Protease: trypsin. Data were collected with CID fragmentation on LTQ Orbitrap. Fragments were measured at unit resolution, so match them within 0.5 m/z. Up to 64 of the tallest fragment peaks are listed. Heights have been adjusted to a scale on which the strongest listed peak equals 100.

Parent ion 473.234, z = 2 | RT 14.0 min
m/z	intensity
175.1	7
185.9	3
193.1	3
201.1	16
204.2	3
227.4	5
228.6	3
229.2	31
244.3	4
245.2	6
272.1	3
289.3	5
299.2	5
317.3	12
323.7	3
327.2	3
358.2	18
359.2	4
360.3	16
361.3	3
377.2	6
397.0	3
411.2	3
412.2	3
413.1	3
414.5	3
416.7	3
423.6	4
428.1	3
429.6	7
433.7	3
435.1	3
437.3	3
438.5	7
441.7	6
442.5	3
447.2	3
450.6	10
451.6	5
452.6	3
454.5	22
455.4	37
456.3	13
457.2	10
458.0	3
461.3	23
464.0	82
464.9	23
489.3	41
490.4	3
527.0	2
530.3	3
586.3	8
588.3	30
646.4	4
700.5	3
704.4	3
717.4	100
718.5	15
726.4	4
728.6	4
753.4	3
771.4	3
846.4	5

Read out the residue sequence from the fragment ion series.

Precursor neutral mass is 944.453 Da (m/z 473.234, charge state 2+).

Here is the y series, read from the C-terminus and starting from water plus a proton (19.018):
y1 175.1: +156.1 = R
y2 289.3: +114.2 = N
y3 360.3: +71.0 = A
y4 489.3: +129.0 = E
y5 588.3: +99.0 = V
y6 717.4: +129.1 = E
y7 846.4: +129.0 = E
Spacing between the final y ion and MH+: 99.1 = V

Reading the b ions from the N-terminus, with a proton (1.007) as the start:
b2 229.2: +228.2 = tentatively D + L/I, or E + V, or M + P, or N + N, order unknown
b3 358.2: +129.0 = E
b5 586.3: +228.1 = tentatively D + L/I, or E + V, or M + P, or N + N, order unknown
b7 771.4: +185.1 = tentatively A + N, or G + K/Q, order unknown
Going from the last b ion to the whole peptide (MH+ minus water): 156.1 = R

Result: VEEVEANR, 944.456 Da (calculated).

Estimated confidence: 99%
Labelled peaks: y6 at 717.4; p-18^2 at 464.0; y4 at 489.3; b2 at 229.2; y5 at 588.3; b3 at 358.2; y3 at 360.3; a2 at 201.1; y6+i at 718.5; b5 at 586.3; y1 at 175.1; y7 at 846.4; y2 at 289.3; y3+i at 361.3; y4+i at 490.4; b7-18 at 753.4; b7 at 771.4